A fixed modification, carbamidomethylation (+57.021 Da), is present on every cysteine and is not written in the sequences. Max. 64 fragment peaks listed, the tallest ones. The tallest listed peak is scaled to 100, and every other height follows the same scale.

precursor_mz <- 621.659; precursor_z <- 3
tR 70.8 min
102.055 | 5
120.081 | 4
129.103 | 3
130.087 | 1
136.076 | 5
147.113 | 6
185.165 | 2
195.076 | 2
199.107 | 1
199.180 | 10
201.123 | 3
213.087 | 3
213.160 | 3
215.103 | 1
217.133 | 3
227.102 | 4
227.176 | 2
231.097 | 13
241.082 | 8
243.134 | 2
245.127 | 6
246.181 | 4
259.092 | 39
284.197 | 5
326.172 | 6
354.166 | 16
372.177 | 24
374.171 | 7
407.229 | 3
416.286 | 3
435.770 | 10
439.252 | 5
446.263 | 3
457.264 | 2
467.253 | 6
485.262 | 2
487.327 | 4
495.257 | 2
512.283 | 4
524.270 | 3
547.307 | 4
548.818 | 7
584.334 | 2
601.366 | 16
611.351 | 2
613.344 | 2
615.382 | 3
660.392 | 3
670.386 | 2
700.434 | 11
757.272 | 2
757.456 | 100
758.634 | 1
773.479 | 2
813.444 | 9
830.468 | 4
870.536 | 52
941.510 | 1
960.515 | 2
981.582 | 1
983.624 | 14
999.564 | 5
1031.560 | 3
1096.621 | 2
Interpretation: EIELADAYQNTGAQLVK (0.90)
Chemical formula: C81H131N21O29
Monoisotopic mass: 1861.9422 Da
Explained intensity: 20%
Bond coverage: 8 of 16
Annotation:
- 102.055: a1
- 129.103: y1-18
- 130.087: y1-17
- 136.076: imm. Y
- 147.113: y1
- 243.134: b2
- 246.181: y2
- 354.166: b3-18
- 372.177: b3
- 407.229: y8-17(2+)
- 457.264: a4
- 467.253: b4-18
- 485.262: b4
- 487.327: y4
- 615.382: y6
- 813.444: y8-17
- 830.468: y8
- 941.510: y9-17
Likely interfering peptide: EELIGVNAGIVK (2+, m/z 621.36): b2 259.092, y4 416.286, y6 601.366, y7 700.434, y8 757.456, y9 870.536, y10 983.624

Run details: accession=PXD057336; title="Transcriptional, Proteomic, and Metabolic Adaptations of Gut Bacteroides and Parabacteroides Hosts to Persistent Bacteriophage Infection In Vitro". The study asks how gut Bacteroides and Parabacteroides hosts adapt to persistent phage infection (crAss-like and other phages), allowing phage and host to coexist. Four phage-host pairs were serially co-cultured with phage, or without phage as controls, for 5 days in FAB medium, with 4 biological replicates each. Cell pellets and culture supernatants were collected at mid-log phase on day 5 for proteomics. For digestion, trypsin was used. Setup: Orbitrap Exploris 480, HCD.